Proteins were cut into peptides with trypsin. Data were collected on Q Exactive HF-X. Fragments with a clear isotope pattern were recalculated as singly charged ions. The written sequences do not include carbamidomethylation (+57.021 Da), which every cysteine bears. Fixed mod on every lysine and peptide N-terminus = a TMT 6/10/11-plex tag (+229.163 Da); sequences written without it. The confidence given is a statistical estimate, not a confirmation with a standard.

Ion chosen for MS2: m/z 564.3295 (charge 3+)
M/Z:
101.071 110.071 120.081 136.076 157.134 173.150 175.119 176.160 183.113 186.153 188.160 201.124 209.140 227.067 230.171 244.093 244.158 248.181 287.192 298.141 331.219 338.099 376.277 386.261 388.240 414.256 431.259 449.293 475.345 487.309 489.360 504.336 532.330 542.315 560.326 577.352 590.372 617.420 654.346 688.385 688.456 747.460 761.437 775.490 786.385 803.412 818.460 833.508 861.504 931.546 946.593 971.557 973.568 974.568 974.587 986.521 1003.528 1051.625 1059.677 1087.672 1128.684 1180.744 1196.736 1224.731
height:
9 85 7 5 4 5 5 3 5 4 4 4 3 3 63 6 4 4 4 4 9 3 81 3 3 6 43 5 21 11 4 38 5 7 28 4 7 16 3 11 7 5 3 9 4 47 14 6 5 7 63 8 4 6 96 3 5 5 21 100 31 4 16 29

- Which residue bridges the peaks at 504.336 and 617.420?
  The observed gap, 113.084, agrees with the residue mass of leucine or isoleucine (L/I), 113.084.

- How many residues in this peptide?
  Residue count: 11.

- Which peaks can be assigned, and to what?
  376.277 (y1); 230.171 (whole tag); 803.412 (b5); 504.336 (y2); 560.326 (b3); 617.420 (y3); 688.385 (b4); 487.309 (y2-17); 775.490 (y5); 331.219 (b1); 101.071 (immonium Q); 542.315 (b3-18); 688.456 (y4); 414.256 (b2-18); 532.330 (a3); 1003.528 (b7); 786.385 (b5-17); 244.158 (y2-17(2+))

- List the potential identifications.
  TTQQDLSALQK [99%]

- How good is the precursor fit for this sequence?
  The m/z should be 564.3295 in theory, so the error is 0.0 ppm.

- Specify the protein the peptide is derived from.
  Microtubule-actin cross-linking factor 1, isoforms 1/2/3/4/5 (MACF1, Q9UPN3), residues 3644 to 3654.

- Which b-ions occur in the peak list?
  b1, b3, b4, b5 and b7.

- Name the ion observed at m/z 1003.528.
  m/z 1003.528 represents b7, namely the first 7 residues (TTQQDLS), charge 1+.